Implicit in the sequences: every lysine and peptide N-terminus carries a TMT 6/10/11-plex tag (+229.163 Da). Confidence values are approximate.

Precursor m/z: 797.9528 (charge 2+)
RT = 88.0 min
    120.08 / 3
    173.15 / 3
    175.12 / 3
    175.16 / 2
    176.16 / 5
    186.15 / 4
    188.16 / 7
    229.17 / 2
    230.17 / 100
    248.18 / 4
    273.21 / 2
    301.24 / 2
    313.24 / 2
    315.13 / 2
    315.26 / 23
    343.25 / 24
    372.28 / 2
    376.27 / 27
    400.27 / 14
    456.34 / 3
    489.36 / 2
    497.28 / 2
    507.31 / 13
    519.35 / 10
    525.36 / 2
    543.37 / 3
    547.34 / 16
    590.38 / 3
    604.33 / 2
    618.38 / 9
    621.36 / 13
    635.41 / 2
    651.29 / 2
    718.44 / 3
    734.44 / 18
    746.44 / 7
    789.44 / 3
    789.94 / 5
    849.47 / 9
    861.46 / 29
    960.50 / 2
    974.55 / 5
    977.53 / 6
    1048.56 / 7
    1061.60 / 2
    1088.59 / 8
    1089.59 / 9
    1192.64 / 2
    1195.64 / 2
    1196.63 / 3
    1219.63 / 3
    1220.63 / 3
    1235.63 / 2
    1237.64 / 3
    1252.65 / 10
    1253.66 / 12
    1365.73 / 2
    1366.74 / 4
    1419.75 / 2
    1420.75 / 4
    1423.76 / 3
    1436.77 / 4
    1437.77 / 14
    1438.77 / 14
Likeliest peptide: IGFAQDLNMK (prob. 99%)
Mods: only the fixed ones
Formula: C66[13C]8H121N15[15N]2O19S
Monoisotopic mass: 1593.8954 Da
Precursor mass error: -2.8 ppm
Matched intensity: 79%
Cleavages seen: 9 of 9
From protein: Megalin, isoform A (mgl, A8JTM7)
Protein positions: 4277-4286
Taxon: Drosophila melanogaster
Observed mass: 1593.891 Da
Order not fixed by the main ion series: none
Peak assignments: imm(F) = 120.08, cleaved tag = 230.17, int(AQD) = 315.13, a1 = 315.26, b1 = 343.25, a2 = 372.28, y1 = 376.27, b2 = 400.27, y2 = 507.31, a3 = 519.35, b3 = 547.34, a4 = 590.38, y3-17 = 604.33, b4 = 618.38, y3 = 621.36, a5 = 718.44, y4 = 734.44, b5 = 746.44, precursor-17(2+) = 789.44, precursor-17(2+) isotope = 789.94, y5 = 849.47, b6 = 861.46, y6-17 = 960.50, b7 = 974.55, y6 = 977.53, y7 = 1048.56, b8 = 1088.59, b8 isotope = 1089.59, y8 = 1195.64, b9 = 1219.63, b9 isotope = 1220.63, y9-17 = 1235.63, y9 = 1252.65, y9 isotope = 1253.66

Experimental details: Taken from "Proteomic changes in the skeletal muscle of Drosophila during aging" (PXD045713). The biological source of the sample is Drosophila melanogaster. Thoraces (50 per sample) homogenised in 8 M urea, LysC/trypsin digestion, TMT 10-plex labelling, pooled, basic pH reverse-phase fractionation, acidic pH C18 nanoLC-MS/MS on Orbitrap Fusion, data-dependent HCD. Sample conditions: run type: fraction series; strain: w1118; material: thorax (skeletal muscle), male; mixed conditions: age 1 week and 8 weeks; fraction: 5. The peptides result from digestion with trypsin. Instrument and fragmentation method: Orbitrap Fusion, HCD.